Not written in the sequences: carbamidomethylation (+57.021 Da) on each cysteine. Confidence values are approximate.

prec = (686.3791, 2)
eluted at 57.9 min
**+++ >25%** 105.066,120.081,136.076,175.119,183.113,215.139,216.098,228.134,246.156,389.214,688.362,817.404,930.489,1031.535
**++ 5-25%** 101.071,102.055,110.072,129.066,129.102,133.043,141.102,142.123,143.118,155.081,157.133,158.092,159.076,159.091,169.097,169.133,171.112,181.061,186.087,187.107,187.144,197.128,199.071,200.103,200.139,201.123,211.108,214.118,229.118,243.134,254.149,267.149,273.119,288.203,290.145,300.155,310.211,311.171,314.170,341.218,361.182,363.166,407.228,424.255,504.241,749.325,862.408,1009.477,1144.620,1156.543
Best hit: LNLTIEAIDVDR
Confidence: very high
Competing matches: nothing close
Mods: none
Formula: C59H102N16O21
Monoisotopic mass: 1370.7405 Da
Share of listed intensity explained: 42%
Bonds covered: 9 of 11
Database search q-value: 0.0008
Source protein: N-acetyl-gamma-glutamyl-phosphate reductase (argC, Q31NA6)
Location: 58-69
Observed mass: 1370.744 Da
Termini: one end was not made by the enzyme
Order not shown by the fragments: L1-N2, A7-I8
Explained peaks: 175.119 is y1, 290.145 is y2, 389.214 is y3, 504.241 is y4, 688.362 is y6, 817.404 is y7, 930.489 is y8, 1031.535 is y9, 1144.620 is y10, 228.134 is b2, 341.218 is b3, 158.092 is y1-17, 273.119 is y2-17, 211.108 is b2-17, 424.255 is b4-18, 200.139 is a2, 300.155 is internal AID, 314.170 is internal IEA, 102.055 is E immonium

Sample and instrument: organism=Synechococcus elongatus PCC 7942 = FACHB-805. The enzyme used for digestion was trypsin. Acquisition instrument: Q Exactive.